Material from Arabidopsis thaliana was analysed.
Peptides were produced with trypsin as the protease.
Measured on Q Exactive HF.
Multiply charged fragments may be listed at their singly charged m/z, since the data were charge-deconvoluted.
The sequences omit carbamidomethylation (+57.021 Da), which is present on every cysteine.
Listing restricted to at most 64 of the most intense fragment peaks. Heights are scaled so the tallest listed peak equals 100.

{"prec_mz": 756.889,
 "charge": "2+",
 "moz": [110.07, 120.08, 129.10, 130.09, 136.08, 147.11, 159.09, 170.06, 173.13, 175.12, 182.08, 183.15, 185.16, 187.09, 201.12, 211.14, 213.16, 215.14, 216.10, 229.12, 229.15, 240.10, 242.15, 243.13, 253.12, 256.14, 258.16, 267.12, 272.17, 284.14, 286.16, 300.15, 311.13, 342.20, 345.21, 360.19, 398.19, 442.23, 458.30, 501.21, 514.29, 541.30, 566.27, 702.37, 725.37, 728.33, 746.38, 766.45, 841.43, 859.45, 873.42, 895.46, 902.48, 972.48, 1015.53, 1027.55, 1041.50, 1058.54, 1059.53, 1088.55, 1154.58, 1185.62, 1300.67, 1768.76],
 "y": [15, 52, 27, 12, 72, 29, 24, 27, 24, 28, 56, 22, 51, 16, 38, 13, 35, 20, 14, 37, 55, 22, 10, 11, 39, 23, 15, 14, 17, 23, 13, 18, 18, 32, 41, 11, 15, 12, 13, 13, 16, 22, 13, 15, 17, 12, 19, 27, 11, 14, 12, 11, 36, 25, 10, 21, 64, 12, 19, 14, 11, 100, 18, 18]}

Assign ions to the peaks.
147.11 (y1), 345.21 (y3), 458.30 (y4), 702.37 (y6), 902.48 (y8), 1088.55 (y9), 1185.62 (y10), 129.10 (y1-H2O), 130.09 (y1-NH3), 240.10 (b2-NH3), 311.13 (b3-NH3), 728.33 (internal PWSLED), 159.09 (immonium W)

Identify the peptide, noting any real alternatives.
QQAPWSLEDLPTK - 0.99